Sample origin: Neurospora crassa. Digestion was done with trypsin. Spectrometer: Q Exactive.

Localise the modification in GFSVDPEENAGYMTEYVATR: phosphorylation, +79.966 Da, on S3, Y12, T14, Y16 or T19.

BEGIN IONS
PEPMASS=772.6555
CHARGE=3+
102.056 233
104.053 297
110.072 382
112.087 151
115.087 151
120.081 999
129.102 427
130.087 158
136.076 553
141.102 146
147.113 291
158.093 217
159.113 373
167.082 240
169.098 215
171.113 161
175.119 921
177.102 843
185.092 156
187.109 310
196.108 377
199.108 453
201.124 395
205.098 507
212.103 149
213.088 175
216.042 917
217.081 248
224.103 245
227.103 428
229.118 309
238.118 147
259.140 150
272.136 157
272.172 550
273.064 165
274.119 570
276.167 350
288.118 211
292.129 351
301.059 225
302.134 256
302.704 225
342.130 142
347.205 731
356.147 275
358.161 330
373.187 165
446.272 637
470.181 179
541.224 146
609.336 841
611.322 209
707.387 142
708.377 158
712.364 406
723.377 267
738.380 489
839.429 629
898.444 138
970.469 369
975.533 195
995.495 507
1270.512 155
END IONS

The modification sits at Y12, so the peptide is GFSVDPEENAGY[Phospho]MTEYVATR. Ion(s) y_7 at 839.429 and y_8 at 970.469: match for Y12, no match for T14. Judged by y_5 at 609.336, y_6 at 738.380 and y_7 at 839.429, the fit is to Y12 and not to Y16. There is a fit between y_3 at 347.205, y_4 at 446.272 and y_5 at 609.336 and Y12, and none between y_3 at 347.205, y_4 at 446.272 and y_5 at 609.336 and T19.

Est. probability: 85%
Not ruled out: GFS[Phospho]VDPEENAGYMTEYVATR - 10%
Assigned peaks for the leading candidate: y_1 at 175.119, y_2 at 276.167, y_3 at 347.205, y_4 at 446.272, y_5 at 609.336, y_6 at 738.380, y_7 at 839.429, y_8 at 970.469, y_10 at 1270.512, b_2 at 205.098, b_3 at 292.129, y_1-17 at 158.093, y_2-17 at 259.140, b_3-18 at 274.119, b_4-18 at 373.187, a_2 at 177.102, internal SV-28 at 159.113, internal SV-18 at 169.098, internal VA at 171.113, internal DP-28 at 185.092, internal SV at 187.109, internal PE-28 at 199.108, internal DP at 213.088, internal PE at 227.103, internal GY[Phospho]-28 at 273.064, internal GY[Phospho] at 301.059, internal SVD at 302.134, internal DPE at 342.130, internal PEE at 356.147, internal PEENA at 541.224, Imm-E at 102.056, Imm-M at 104.053, Imm-R-17 at 112.087, Imm-F at 120.081, Imm-Y at 136.076, Imm-Y(ph) at 216.042